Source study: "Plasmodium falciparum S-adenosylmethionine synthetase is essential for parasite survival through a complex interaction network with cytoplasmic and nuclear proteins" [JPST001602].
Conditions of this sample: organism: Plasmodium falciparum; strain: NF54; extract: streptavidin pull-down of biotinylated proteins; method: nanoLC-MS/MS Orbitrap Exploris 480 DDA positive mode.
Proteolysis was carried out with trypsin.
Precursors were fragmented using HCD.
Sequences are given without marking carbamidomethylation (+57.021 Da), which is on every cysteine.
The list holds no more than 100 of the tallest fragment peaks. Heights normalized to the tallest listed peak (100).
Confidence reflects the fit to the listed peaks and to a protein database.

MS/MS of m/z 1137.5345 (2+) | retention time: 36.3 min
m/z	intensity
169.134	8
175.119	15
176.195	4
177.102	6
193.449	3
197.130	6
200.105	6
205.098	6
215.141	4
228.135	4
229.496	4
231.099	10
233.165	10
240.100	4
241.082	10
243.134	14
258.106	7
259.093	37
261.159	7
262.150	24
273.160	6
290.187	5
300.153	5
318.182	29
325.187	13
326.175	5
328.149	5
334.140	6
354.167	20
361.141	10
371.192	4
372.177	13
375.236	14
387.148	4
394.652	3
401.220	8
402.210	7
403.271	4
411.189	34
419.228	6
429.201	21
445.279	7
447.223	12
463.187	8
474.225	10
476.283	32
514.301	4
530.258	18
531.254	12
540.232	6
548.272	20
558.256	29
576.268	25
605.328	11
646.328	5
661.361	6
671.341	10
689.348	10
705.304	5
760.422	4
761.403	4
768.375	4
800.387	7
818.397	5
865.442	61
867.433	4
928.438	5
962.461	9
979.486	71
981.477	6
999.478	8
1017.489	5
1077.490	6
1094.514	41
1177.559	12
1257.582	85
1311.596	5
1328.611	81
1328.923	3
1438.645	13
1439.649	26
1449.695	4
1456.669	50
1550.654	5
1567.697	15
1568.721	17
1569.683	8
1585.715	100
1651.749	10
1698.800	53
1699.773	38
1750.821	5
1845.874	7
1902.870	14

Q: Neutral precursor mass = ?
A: Take the m/z, subtract 1.00728, multiply what remains by 2, and you get 2273.054 Da.

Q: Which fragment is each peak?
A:
ion	m/z
y1	175.119
y2	262.150
y3	375.236
y4	476.283
y5	605.328
y7	865.442
y8	979.486
y9	1094.514
y10	1257.582
y11	1328.611
y12	1456.669
y13	1585.715
y14	1698.800
y15	1845.874
y16	1902.870
b2	259.093
b3	372.177
b4	429.201
b5	576.268
b6	689.348
b7	818.397
b9	1017.489
y8-NH3	962.461
y9-NH3	1077.490
y11-NH3	1311.596
y12-H2O	1438.645
y12-NH3	1439.649
y13-H2O	1567.697
b2-H2O	241.082
b3-H2O	354.167
b4-H2O	411.189
b5-H2O	558.256
b6-H2O	671.341
b7-H2O	800.387
b8-H2O	928.438
b9-H2O	999.478
b14-H2O	1651.749
a2	231.099
a5	548.272
a6	661.361
int. GF-CO	177.102
int. TL-H2O	197.130
int. QA	200.105
int. GF	205.098
int. TL	215.141
int. FI-CO	233.165
int. EQ-H2O	240.100
int. EL	243.134
int. EQ	258.106
int. FI	261.159
int. ELG	300.153
int. LGF	318.182
int. IEQ	371.192
int. ELGF	447.223

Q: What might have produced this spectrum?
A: EELGFIEQAYDNPYETLSR (firm, 99%)